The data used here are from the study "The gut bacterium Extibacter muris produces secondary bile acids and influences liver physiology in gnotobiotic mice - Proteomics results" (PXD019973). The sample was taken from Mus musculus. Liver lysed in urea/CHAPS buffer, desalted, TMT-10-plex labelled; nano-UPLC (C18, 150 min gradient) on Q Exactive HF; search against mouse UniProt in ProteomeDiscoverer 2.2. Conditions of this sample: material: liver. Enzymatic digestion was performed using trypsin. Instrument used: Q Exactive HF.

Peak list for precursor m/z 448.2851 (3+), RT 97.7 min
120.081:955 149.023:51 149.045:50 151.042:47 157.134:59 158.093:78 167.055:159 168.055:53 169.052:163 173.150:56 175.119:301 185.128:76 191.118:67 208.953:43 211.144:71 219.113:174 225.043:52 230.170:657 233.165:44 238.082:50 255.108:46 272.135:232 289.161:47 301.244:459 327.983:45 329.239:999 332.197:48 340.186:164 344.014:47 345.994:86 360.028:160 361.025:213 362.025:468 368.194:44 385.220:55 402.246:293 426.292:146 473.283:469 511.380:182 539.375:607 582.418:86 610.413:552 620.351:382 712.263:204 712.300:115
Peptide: [TMT6plex]-VPLALFALNR
ID confidence: very high, 99%
Other candidates: nothing close
Modifications: a TMT 6/10/11-plex tag on the N-terminus | Formula: C61[13C]4H108N15[15N]O14 | Theoretical neutral mass: 1341.8335 Da | Share of listed intensity explained: 75% | Backbone bonds with an ion: 9 of 9 | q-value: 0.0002 | Precursor neutral mass: 1341.833 Da
What each peak is: 329.239 is b1, 120.081 is immonium F, 230.170 is whole tag, 539.375 is b3, 610.413 is b4, 473.283 is y4, 301.244 is a1, 620.351 is y5, 175.119 is y1, 402.246 is y3, 272.135 is y2-NH3, 511.380 is a3, 219.113 is internal FA, 426.292 is b2, 582.418 is a4, 158.093 is y1-NH3, 185.128 is internal LA, 211.144 is internal PL, 191.118 is internal FA-CO, 157.134 is internal LA-CO, 385.220 is y3-NH3, 332.197 is internal ALF, 289.161 is y2